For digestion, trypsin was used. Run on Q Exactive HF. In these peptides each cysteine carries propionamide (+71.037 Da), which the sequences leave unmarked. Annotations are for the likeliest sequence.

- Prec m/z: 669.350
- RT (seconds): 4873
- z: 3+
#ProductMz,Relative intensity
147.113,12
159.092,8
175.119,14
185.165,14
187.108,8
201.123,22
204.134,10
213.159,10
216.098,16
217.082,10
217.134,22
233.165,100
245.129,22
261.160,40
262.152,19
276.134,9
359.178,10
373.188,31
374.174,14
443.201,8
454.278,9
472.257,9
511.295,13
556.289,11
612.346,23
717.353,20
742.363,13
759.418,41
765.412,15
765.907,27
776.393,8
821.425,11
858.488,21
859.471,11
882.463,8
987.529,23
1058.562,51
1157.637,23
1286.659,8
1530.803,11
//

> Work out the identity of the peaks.
y1 +K at 147.11 | y2 +G at 204.13 | y4 +HL at 454.28 | y5 +G at 511.30 | y6 +T at 612.35 | y7 +F at 759.42 | y8 +V at 858.49 | y9 +E at 987.53 | y10 +A at 1058.56 | y11 +V at 1157.64 | y12 +Q[+0.9840] at 1286.66 | y14 +PF at 1530.80 | y14 2+ at 765.91 | b2 +FL at 261.16 | y2-NH3 at 187.11 | y15-NH3 2+ at 821.43 | a2 at 233.17 | LS internal at 201.12 | SQ internal at 216.10 | PF-CO internal at 217.13 | PF internal at 245.13 | QPF internal at 373.19 | PFQ[+0.9840] internal at 374.17 | FTGH internal at 443.20

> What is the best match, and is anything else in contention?
FLSQPFQ[+0.9840]VAEVFTGHLGK
Match probability: 85%
Other possibilities: FLSQ[+0.9840]PFQVAEVFTGHLGK (10%)